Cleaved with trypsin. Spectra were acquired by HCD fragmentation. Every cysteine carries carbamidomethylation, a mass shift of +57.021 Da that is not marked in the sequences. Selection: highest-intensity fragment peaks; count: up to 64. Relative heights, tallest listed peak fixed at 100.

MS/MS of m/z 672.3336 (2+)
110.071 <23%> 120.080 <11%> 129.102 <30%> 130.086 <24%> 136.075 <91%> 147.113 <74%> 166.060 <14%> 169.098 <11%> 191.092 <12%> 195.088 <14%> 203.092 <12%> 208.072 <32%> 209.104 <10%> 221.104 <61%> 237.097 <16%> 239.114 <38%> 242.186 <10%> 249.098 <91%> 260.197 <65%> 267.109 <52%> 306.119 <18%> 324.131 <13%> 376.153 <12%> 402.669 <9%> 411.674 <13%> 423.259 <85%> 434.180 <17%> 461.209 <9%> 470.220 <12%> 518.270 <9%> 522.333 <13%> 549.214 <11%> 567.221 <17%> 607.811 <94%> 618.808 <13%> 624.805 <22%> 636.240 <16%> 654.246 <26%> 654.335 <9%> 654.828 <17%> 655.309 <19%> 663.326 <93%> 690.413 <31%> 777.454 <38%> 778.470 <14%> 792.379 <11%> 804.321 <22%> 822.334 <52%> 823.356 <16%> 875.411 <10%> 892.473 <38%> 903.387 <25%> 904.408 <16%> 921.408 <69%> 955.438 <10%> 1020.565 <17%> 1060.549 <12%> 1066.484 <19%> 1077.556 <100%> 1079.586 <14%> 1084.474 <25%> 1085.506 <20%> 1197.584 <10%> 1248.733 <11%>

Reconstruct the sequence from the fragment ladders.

From precursor m/z 672.3336 and charge 2+, the neutral mass comes to 1342.653 Da.

y series | from C-terminus | start H2O + H+ (19.018):
y1 147.113: +128.095 = K
y2 260.197: +113.084 = L/I
y3 423.259: +163.062 = Y
y4 522.333: +99.074 = V
y6 690.413: +168.080 = a mass that would fit A + P
y7 777.454: +87.041 = S
y8 892.473: +115.019 = D
y10 1077.556: +185.083 = a mass that would fit A + N, or G + Q
What is left from the last y ion to MH+: 266.10 = a mass that would fit E + H

b series, N-terminal residue first, counted from a proton (1.007):
b2 267.109: +266.102 = a mass that would fit E + H
b3 324.131: +57.022 = G
b5 567.221: +243.090 = a mass that would fit D + Q, or E + N, or G + W
b6 654.246: +87.025 = S
b8 822.334: +168.088 = a mass that would fit A + P
b9 921.408: +99.074 = V
b10 1084.474: +163.066 = Y
Beyond the last b ion, up to the whole peptide (MH+, less water): 241.18 = a mass that would fit K + L/I

From b 324.131, y 892.473 and the neutral mass: 128.06 = Q

Putting the steps together: <gap 266.102>GQDS<gap 168.088>VYLK. This is not a full sequence. L is written for L/I.

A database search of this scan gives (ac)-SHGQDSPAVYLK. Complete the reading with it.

266.102: (ac)-SH, 266.102 by calculation
168.088: PA, 168.090 by calculation
Its calculated mass is 1342.652 Da, and the precursor gives 1342.653.

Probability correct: 0.99
Annotated peaks: 1077.56 (y10); 607.81 (y11^2); 663.33 (prec-H2O^2); 249.10 (b2-H2O); 136.08 (immonium Y); 423.26 (y3); 147.11 (y1); 921.41 (b9); 260.20 (y2); 267.11 (b2); 822.33 (b8); 892.47 (y8); 239.11 (a2); 777.45 (y7); 690.41 (y6); 129.10 (y1-H2O); 654.25 (b6); 903.39 (b9-H2O); 1084.47 (b10); 130.09 (y1-NH3); 110.07 (immonium H); 804.32 (b8-H2O); 306.12 (b3-H2O); 434.18 (b4-H2O); 567.22 (b5); 636.24 (b6-H2O); 195.09 (HG internal); 324.13 (b3); 522.33 (y4); 411.67 (b8^2); 1060.55 (y10-NH3); 376.15 (b7^2); 549.21 (b5-H2O); 169.10 (PA internal); 242.19 (y2-H2O); 1197.58 (y11-NH3); 461.21 (b9^2); 402.67 (b8-H2O^2)